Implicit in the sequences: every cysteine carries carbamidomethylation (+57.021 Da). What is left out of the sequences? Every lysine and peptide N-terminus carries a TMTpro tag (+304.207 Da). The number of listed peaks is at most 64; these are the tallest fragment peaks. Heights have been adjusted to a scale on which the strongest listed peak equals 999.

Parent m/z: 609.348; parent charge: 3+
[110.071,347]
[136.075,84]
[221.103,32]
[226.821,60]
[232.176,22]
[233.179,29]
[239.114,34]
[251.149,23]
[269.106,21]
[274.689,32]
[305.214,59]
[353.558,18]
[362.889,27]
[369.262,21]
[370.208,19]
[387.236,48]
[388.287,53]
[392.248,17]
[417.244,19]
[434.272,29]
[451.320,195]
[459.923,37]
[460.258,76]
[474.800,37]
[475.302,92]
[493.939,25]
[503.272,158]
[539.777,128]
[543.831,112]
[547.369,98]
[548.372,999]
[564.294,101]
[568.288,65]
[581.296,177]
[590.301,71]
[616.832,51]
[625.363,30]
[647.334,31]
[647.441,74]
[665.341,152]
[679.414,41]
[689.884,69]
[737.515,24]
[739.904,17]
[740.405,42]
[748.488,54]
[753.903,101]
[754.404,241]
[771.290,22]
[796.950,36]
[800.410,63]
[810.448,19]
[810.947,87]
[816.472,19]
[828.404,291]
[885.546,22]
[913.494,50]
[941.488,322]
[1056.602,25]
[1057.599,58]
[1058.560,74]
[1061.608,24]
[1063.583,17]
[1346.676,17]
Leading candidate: SGDTYLHTVPK [99%]
PTMs: only the fixed ones | Intensity explained: 62% | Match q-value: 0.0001 | Observed mass: 1825.022 Da | Order not shown by the fragments: G2-D3
Marked peaks: immonium H = 110.071, immonium Y = 136.075, HT-H2O internal = 221.103, HT internal = 239.114, LH internal = 251.149, y2 2+ = 274.689, tag ion = 305.214, b1 = 392.248, y5-H2O 2+ = 434.272, y1 = 451.320, b7 2+ = 539.777, y2 = 548.372, b3 = 564.294, b8-H2O 2+ = 581.296, b8 2+ = 590.301, b4-H2O = 647.334, y3 = 647.441, b4 = 665.341, y4 = 748.488, a5 = 800.410, b5 = 828.404, y5 = 885.546, a6 = 913.494, b6 = 941.488

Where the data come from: The enzyme used for digestion was trypsin. Tandem mass spectra were obtained on Orbitrap Fusion Lumos.